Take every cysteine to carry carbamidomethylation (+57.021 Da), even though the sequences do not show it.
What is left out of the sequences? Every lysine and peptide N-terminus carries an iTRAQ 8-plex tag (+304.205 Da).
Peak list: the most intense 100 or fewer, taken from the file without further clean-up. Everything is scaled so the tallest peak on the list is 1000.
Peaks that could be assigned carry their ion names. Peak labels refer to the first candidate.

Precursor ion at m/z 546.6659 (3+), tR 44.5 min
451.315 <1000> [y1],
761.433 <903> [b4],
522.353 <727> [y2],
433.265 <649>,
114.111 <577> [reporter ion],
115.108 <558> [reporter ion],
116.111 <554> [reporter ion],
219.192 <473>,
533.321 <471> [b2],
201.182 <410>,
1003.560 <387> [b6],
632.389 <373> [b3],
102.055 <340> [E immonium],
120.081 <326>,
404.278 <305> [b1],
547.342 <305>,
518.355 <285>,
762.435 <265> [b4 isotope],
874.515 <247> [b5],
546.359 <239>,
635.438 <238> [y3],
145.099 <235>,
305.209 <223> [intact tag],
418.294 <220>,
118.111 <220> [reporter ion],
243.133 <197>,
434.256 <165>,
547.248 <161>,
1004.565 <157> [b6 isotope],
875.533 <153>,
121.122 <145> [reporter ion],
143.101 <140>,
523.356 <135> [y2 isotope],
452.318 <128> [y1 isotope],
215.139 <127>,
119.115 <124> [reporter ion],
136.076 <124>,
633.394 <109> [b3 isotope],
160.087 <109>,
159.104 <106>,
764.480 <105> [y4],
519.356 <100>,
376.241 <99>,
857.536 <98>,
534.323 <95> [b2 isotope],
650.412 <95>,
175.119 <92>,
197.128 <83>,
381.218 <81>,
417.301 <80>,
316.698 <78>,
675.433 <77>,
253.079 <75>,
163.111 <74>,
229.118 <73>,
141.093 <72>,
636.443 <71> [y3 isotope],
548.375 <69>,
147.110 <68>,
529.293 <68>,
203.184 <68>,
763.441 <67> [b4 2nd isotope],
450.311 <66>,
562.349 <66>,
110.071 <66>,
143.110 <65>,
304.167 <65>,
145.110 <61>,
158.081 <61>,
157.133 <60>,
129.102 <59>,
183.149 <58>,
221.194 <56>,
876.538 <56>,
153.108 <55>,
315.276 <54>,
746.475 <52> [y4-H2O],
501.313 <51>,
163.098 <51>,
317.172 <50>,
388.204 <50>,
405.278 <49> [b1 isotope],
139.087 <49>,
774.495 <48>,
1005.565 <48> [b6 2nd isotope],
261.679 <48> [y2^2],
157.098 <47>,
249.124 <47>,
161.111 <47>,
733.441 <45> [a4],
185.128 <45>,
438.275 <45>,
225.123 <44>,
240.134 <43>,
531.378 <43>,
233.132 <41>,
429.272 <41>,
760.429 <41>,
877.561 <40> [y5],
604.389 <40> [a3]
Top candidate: VEVELELAK, probability 99%
Modifications: only the fixed ones; Molecular formula: C60[13C]14H128N16[15N]2O22; Calculated monoisotopic mass: 1636.9861 Da; Explained intensity: 54%; Residues whose order the peaks leave open: none

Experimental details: In terms of species, the sample is from Penaeus vannamei. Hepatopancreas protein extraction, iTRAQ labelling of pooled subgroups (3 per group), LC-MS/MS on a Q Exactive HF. Sample conditions: material: hepatopancreas; treatment: white spot syndrome virus infection; time: 12 h post infection. Proteolytic enzyme: trypsin. The measurements were made on Q Exactive HF.